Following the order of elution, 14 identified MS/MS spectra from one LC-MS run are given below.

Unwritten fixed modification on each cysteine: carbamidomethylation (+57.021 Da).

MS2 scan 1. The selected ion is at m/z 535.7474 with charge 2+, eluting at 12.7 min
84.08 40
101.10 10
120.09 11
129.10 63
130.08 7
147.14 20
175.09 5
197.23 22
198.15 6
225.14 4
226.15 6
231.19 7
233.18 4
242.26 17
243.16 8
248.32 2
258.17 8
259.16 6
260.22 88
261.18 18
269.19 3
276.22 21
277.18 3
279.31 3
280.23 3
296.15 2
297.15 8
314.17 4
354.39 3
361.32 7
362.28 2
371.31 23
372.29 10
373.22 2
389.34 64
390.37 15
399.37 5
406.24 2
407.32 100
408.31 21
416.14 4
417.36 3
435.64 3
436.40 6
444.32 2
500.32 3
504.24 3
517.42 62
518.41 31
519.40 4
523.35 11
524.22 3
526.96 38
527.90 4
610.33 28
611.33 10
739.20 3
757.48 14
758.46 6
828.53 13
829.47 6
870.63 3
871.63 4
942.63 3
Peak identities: 101.10 a1 | 120.09 imm F | 175.09 y1 | 225.14 b2-H2O | 226.15 b2-NH3 | 243.16 b2 | 296.15 b3-H2O | 297.15 b3-NH3 | 314.17 b3 | 436.40 y4 | 444.32 b4-NH3 | 523.35 y5 | 524.22 y5+i | 526.96 precursor-H2O^2 | 610.33 y6 | 611.33 y6+i | 757.48 y7 | 758.46 y7+i | 828.53 y8 | 829.47 y8+i | 942.63 y9
Sequence: QNAFSSSSSR (fairly confident)
Modifications: none; Precursor mass error: +1.3 ppm; Source protein: Enoyl-acyl carrier reductase ENR (ENR, A0A125YZR0); Protein's organism: Toxoplasma gondii; Neutral mass: 1069.480 Da

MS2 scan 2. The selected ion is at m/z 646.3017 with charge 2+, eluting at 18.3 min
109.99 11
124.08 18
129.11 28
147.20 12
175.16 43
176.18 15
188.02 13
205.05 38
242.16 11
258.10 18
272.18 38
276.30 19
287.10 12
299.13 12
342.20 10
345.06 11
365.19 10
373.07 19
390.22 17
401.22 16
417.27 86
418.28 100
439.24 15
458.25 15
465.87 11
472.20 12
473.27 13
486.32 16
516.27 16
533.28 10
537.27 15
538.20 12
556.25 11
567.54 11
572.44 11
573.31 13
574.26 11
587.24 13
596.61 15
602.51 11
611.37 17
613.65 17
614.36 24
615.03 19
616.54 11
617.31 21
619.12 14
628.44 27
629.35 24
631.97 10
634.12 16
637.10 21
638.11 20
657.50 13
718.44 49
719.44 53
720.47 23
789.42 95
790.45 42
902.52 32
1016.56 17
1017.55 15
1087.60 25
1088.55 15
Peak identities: 175.16 y1 | 205.05 b2 | 258.10 b3-H2O | 272.18 y2 | 373.07 b4-NH3 | 390.22 b4 | 401.22 y3 | 486.32 b5-NH3 | 516.27 y4 | 556.25 b6-H2O | 617.31 y5 | 718.44 y6 | 789.42 y7 | 790.45 y7+i | 902.52 y8 | 1016.56 y9 | 1087.60 y10 | 1088.55 y10+i
Sequence: GM(ox)ANIATTDEPR (confident)
Modifications: oxidation on M2; Precursor mass error: +1.1 ppm; Source protein: ubiquitinyl hydrolase 1 (TGME49_288510, S8G806); Protein's organism: Toxoplasma gondii; Neutral mass: 1290.589 Da

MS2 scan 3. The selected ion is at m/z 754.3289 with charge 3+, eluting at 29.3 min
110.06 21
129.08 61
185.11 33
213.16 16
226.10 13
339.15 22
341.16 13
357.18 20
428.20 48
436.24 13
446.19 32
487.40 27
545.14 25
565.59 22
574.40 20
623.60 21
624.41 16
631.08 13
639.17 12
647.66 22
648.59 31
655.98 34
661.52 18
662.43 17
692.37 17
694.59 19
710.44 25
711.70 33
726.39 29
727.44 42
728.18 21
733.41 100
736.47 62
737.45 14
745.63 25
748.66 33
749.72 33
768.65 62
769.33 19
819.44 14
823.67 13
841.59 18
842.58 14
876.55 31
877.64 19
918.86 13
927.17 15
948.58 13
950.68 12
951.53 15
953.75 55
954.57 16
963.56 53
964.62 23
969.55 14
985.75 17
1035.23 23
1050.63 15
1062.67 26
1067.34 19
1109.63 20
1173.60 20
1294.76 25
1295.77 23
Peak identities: 110.06 imm H | 436.24 y3 | 545.14 b9^2 or y13-H2O^3 | 655.98 y10^2 | 711.70 y17^3 | 726.39 b6 | 748.66 precursor-H2O^3 | 768.65 y12^2 | 841.59 y6 | 876.55 y14^2 | 951.53 b8 or y7-H2O | 969.55 y7 | 985.75 y16^2 | 1067.34 y17^2 | 1173.60 y9
Sequence: KYAM(ox)TDPQHGM(ox)QFEEFNR (confident)
Modifications: oxidation on M4 and oxidation on M11; Precursor mass error: -1.3 ppm; Source protein: COPI associated protein, putative (TGME49_260500, A0A125YRL0); Protein's organism: Toxoplasma gondii; Neutral mass: 2259.965 Da

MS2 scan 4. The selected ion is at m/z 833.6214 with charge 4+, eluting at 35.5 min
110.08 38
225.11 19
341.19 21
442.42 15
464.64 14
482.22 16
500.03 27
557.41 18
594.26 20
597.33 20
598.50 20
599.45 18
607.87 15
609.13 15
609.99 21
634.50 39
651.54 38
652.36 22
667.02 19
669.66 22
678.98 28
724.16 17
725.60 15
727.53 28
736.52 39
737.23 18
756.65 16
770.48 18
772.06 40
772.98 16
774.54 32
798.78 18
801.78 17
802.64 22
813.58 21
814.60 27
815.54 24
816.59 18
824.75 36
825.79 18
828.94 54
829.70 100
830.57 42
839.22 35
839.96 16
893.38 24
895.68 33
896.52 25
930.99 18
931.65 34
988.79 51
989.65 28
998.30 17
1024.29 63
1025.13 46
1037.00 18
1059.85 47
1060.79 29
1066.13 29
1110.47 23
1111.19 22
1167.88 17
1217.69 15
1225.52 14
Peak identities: 110.08 imm H | 225.11 b2 | 341.19 y3 | 442.42 b8^2 | 482.22 b4 | 500.03 b9^2 | 557.41 b10^2 | 594.26 y5 | 597.33 b5 | 607.87 b11^2 | 651.54 y6 | 667.02 y12^2 | 678.98 b13^2 | 736.52 b14^2 | 772.06 b15^2 | 774.54 y14^2 | 814.60 y7 | 839.22 y15^2 | 893.38 b17^2 | 895.68 y16^2 | 930.99 y17^2 | 988.79 y18^2 | 998.30 b9 | 1024.29 y19^2 | 1059.85 y20^2 | 1110.47 y21^2 | 1167.88 y22^2 | 1217.69 y11 | 1225.52 y23^2
Sequence: HSQEDKASDDTAADALETNDSSDNYGPRPPK (confident)
Modifications: none; Precursor mass error: +1.7 ppm; Source protein: Transmembrane protein (TGME49_237230, S8G4M3); Protein's organism: Toxoplasma gondii; Neutral mass: 3330.456 Da

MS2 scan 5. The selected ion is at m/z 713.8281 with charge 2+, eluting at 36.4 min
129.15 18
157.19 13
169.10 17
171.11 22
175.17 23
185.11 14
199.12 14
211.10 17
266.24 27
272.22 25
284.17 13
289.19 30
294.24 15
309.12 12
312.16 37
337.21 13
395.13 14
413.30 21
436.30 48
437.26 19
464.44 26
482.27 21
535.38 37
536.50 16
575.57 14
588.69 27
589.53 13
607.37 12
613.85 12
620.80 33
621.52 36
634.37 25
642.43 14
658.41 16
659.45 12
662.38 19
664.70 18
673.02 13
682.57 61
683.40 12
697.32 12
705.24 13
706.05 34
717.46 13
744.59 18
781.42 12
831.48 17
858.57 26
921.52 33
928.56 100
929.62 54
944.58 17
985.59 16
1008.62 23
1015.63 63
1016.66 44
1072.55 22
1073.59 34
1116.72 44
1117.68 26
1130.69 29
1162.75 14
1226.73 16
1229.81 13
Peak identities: 157.19 y1-H2O | 169.10 b2-H2O | 175.17 y1 | 266.24 b3-H2O | 272.22 y3-NH3 | 284.17 b3 | 289.19 y3 | 337.21 b4-H2O | 436.30 y4 | 437.26 y4+i | 535.38 y5 | 536.50 y5+i | 620.80 y12^2 | 634.37 y6 | 781.42 y7 | 928.56 y8 | 929.62 y8+i | 985.59 y9 | 1072.55 y10
Sequence: EGPASGM(ox)M(ox)VVFGGR (confident)
Modifications: oxidation on M7 and oxidation on M8; Precursor mass error: +2.5 ppm; Source protein: Serine/threonine-protein phosphatase (TGME49_290170, S8GHS2); Protein's organism: Toxoplasma gondii; Neutral mass: 1425.642 Da

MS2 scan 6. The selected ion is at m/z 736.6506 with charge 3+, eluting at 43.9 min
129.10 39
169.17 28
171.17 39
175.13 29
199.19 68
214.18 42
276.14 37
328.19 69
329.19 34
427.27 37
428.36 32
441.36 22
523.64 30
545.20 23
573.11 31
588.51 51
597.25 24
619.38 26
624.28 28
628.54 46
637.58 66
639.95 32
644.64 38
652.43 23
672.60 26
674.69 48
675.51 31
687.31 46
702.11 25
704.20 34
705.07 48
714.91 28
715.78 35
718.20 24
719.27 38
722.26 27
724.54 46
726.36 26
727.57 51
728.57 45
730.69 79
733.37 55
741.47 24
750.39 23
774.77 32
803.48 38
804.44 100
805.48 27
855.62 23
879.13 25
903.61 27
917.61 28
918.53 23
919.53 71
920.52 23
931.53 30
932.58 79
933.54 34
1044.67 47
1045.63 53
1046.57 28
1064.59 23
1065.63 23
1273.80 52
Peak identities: 175.13 y1 | 214.18 b3 | 276.14 y2 | 545.20 b11^2 | 619.38 y5 | 730.69 precursor-H2O^3 | 733.37 y6 | 804.44 y7 | 805.48 y7+i | 919.53 y8 | 920.52 y8+i
Sequence: AAALAEASECDAEDANEVDTR (fairly confident)
Modifications: only the fixed ones; Precursor mass error: +0.7 ppm; Source protein: Nucleoporin FG repeat region protein (TGME49_313430, S8EXW7); Protein's organism: Toxoplasma gondii; Neutral mass: 2206.930 Da

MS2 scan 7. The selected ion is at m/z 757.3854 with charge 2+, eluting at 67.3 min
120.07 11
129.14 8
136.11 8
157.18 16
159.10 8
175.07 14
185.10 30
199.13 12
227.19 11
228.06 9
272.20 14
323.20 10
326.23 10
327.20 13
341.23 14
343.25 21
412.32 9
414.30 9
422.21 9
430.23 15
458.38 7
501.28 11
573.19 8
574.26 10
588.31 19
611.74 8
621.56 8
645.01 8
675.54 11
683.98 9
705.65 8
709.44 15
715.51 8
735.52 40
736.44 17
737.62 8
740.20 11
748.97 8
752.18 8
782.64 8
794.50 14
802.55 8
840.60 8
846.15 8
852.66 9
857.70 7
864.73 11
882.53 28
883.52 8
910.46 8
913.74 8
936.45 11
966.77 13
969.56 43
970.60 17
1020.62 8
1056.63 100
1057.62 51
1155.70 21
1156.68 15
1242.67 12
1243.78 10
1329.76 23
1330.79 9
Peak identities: 120.07 imm F | 157.18 a2 or y1-H2O | 175.07 y1 | 185.10 b2 | 272.20 b3 | 326.23 y3-NH3 | 341.23 b4-H2O | 343.25 y3 | 414.30 y4 | 458.38 b5 | 501.28 y5 | 588.31 y6 | 735.52 y7 | 736.44 y7+i | 882.53 y8 | 883.52 y8+i | 969.56 y9 | 970.60 y9+i | 1056.63 y10 | 1057.62 y10+i | 1155.70 y11 | 1156.68 y11+i | 1242.67 y12 | 1243.78 y12+i | 1329.76 y13 | 1330.79 y13+i
Sequence: LASSVSSFFSSAPAR (confident)
Modifications: none; Precursor mass error: -0.7 ppm; Source protein: Uncharacterized protein (TGME49_203780, S8GE26); Protein's organism: Toxoplasma gondii; Neutral mass: 1512.756 Da

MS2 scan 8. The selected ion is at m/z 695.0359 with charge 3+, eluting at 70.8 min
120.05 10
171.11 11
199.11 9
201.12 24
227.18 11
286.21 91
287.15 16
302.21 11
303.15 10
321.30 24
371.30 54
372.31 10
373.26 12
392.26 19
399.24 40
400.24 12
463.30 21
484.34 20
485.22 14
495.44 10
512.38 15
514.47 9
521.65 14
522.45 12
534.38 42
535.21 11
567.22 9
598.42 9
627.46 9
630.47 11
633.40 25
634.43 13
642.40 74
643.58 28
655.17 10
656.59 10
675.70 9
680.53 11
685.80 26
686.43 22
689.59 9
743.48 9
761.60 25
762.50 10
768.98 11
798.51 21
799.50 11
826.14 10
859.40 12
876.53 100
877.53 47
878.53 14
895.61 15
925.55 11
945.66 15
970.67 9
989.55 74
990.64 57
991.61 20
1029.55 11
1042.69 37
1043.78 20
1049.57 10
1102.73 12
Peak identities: 120.05 imm F | 286.21 y2-H2O | 371.30 y6^2 | 512.38 b13-H2O^2 or a6 | 642.40 y5 | 798.51 y7 | 799.50 y7+i | 945.66 y8 | 970.67 b12 | 1042.69 y9 | 1043.78 y9+i
Sequence: VGQGVVAGTGGSAPFGVPLQER (fairly confident)
Modifications: none; Precursor mass error: +0.0 ppm; Source protein: Regulator of chromosome condensation (RCC1) repeat-containing protein (TGME49_280770, A0A125YQT3); Protein's organism: Toxoplasma gondii; Neutral mass: 2082.086 Da

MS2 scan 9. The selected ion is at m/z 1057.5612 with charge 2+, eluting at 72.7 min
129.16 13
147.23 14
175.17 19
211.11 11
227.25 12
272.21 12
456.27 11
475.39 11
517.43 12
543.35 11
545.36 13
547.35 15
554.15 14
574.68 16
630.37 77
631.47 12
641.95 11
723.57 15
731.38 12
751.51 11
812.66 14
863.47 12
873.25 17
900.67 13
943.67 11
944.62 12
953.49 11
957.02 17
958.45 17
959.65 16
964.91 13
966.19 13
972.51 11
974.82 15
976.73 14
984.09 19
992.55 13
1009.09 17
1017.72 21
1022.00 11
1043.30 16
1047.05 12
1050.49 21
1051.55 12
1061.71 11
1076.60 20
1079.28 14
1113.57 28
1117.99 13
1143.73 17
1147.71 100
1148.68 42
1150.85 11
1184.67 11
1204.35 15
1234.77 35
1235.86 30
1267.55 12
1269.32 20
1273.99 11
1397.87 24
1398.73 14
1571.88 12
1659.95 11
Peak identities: 175.17 y1 | 227.25 b2 | 456.27 b5 | 543.35 b6 | 630.37 y6 or b7 | 944.62 y19^2 | 953.49 y9 | 1050.49 y10 | 1051.55 y10+i | 1147.71 y11 | 1148.68 y11+i | 1234.77 y12 | 1235.86 y12+i | 1397.87 y13 | 1398.73 y13+i | 1571.88 y15
Sequence: LLASASSSYSPPPLLPSSPSR (confident)
Modifications: none; Precursor mass error: +1.1 ppm; Source protein: Transmembrane protein (TGME49_272390, S8G9X7); Protein's organism: Toxoplasma gondii; Neutral mass: 2113.108 Da

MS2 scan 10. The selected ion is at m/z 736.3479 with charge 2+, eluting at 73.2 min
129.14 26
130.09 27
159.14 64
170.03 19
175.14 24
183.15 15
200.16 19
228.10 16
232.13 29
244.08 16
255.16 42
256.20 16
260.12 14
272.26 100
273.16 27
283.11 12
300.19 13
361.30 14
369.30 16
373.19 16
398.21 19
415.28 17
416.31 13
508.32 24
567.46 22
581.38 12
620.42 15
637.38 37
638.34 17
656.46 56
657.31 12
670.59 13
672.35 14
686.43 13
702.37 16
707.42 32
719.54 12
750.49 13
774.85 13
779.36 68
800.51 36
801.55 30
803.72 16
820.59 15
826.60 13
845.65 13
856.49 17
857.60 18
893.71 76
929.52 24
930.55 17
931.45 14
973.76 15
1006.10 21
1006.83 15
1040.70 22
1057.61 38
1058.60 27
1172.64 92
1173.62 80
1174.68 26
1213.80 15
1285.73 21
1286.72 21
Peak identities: 175.14 y1 | 272.26 a2 | 300.19 b2 | 361.30 y3 | 415.28 b3 | 508.32 y4 | 620.42 y5-NH3 | 637.38 y5 | 638.34 y5+i | 672.35 b5 | 800.51 y6 | 929.52 y7 | 930.55 y7+i | 1057.61 y8 | 1058.60 y8+i | 1172.64 y9 | 1173.62 y9+i | 1285.73 y10 | 1286.72 y10+i
Sequence: WLDQEYEFSVR (confident)
Modifications: none; Precursor mass error: +2.2 ppm; Source protein: Kinesin motor domain-containing protein (TGME49_267370, S8EYX5); Protein's organism: Toxoplasma gondii; Neutral mass: 1470.681 Da

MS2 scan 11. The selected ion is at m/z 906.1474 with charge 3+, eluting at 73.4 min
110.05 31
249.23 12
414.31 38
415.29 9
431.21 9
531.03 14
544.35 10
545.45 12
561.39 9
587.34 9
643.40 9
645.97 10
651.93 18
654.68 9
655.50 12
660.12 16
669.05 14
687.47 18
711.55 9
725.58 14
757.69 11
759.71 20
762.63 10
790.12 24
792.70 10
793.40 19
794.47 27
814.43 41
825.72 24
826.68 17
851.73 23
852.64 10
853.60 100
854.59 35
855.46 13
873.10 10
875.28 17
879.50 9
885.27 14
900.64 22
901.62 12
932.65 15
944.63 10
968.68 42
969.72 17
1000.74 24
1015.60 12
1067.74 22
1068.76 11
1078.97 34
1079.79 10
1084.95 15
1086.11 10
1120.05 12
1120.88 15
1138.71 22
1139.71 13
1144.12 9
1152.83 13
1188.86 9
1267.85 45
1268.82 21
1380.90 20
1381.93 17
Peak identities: 110.05 imm H | 249.23 a2 | 414.31 b3 | 415.29 b3+i | 431.21 y4 | 544.35 y5 | 561.39 b4 | 643.40 y6 | 654.68 b18^3 | 660.12 b12-H2O^2 | 669.05 b12^2 | 725.58 b13^2 | 759.71 y14^2 | 790.12 b14^2 | 814.43 y23^3 | 825.72 b15^2 | 851.73 y16^2 | 853.60 y8 | 854.59 y8+i | 875.28 b16^2 | 932.65 b17^2 | 968.68 y9 | 969.72 y9+i | 1000.74 y19^2 | 1015.60 b9 | 1067.74 y10 | 1068.76 y10+i | 1078.97 y21^2 | 1138.71 y11 | 1139.71 y11+i | 1267.85 y12 | 1268.82 y12+i | 1380.90 y13 | 1381.93 y13+i
Sequence: YIHM(ox)GVLANPSHLEAVDPLVIGQAR (confident)
Modifications: oxidation on M4; Precursor mass error: +1.4 ppm; Source protein: 2-oxoglutarate dehydrogenase, mitochondrial (TGME49_244200, S8F732); Protein's organism: Toxoplasma gondii; Neutral mass: 2715.420 Da

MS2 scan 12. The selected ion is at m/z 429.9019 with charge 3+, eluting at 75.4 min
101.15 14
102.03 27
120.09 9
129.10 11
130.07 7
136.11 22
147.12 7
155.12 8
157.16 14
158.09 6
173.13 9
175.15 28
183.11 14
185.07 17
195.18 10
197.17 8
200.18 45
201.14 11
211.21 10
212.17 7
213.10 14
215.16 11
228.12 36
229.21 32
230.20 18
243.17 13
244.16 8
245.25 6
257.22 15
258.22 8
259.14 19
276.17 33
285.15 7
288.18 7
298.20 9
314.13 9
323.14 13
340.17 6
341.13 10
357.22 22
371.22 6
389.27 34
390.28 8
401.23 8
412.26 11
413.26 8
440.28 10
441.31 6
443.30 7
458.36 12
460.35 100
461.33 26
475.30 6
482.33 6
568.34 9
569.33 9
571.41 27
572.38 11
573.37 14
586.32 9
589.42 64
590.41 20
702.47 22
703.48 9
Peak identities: 157.16 y1-H2O | 175.15 y1 | 195.18 y3^2 | 200.18 a2 | 228.12 b2 | 259.14 y2-NH3 | 276.17 y2 | 340.17 b3-NH3 | 357.22 b3 | 371.22 y3-H2O | 389.27 y3 | 390.28 y3+i | 440.28 b4-H2O | 443.30 y4-NH3 | 458.36 b4 | 460.35 y4 | 461.33 y4+i | 568.34 b5-H2O | 586.32 b5 | 589.42 y5 | 590.41 y5+i | 702.47 y6 | 703.48 y6+i
Sequence: NLETQLEALTR (confident)
Modifications: none; Precursor mass error: +0.7 ppm; Source protein: Uncharacterized protein (TGME49_222350, S8GJP0); Protein's organism: Toxoplasma gondii; Neutral mass: 1286.684 Da

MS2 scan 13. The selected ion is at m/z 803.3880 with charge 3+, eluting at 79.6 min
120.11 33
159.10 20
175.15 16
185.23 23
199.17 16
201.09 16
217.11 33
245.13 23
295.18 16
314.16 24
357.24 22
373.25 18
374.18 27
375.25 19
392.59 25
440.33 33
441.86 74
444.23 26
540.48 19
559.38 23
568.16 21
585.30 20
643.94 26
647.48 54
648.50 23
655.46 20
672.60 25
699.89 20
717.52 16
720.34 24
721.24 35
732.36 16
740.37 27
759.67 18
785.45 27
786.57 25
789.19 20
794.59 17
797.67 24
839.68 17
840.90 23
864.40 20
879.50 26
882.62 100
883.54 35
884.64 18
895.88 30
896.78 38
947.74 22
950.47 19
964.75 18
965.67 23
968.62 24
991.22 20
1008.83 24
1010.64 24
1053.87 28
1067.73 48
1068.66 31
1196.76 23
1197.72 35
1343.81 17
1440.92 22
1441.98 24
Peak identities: 120.11 imm F | 295.18 b2 | 357.24 y3 | 441.86 y8^2 | 444.23 y4 | 568.16 b5 | 655.46 y6-NH3 | 672.60 y6 or y13^2 | 699.89 b13^2 | 721.24 y14^2 | 785.45 y7 | 797.67 precursor-H2O^3 | 879.50 b8-H2O | 882.62 y8 | 883.54 y8+i | 950.47 b9-H2O | 968.62 b9 | 1010.64 y10 | 1067.73 y11 | 1068.66 y11+i | 1196.76 y12 | 1343.81 y13 | 1440.92 y14 | 1441.98 y14+i
Sequence: M(ox)FSADNQSAPFEGGAPLEVSPLK (confident)
Modifications: oxidation on M1; Precursor mass error: +2.3 ppm; Source protein: Uncharacterized protein (TGME49_292950, A0A125YMU5); Protein's organism: Toxoplasma gondii; Neutral mass: 2407.142 Da

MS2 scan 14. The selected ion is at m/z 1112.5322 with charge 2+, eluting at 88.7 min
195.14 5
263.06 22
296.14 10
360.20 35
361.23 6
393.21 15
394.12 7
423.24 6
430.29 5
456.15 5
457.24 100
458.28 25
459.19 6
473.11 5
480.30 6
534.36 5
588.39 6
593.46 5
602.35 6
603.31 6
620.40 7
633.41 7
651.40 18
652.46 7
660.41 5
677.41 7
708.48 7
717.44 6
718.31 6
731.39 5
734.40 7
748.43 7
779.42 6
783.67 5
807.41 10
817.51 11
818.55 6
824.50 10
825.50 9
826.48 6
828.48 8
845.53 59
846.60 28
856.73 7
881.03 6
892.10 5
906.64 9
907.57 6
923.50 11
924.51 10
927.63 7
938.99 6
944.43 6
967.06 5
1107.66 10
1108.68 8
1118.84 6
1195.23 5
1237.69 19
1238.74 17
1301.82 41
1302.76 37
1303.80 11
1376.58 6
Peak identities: 263.06 y2 | 360.20 y3 | 361.23 y3+i | 457.24 y4 | 458.28 y4+i | 480.30 b4 | 593.46 b5-H2O | 708.48 b6-NH3 | 807.41 b7-NH3 | 824.50 b7 | 906.64 b8-NH3 | 907.57 b8-NH3+i | 923.50 b8 | 1107.66 y10 | 1108.68 y10+i | 1301.82 y12 | 1302.76 y12+i
Sequence: FGFQMNVVPPPPQAEQPPPM(ox) (fairly confident)
Modifications: oxidation on M20; Precursor mass error: +0.3 ppm; Source protein: Eukaryotic porin, putative (TGME49_218280, A0A125YIH2); Protein's organism: Toxoplasma gondii; Neutral mass: 2223.050 Da

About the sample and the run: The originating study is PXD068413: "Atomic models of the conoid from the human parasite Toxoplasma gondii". Sample source (organism): Toxoplasma gondii. Proteolysis was carried out with trypsin. Note that the instrument was Orbitrap Eclipse. Fragment tolerance: 0.5 m/z.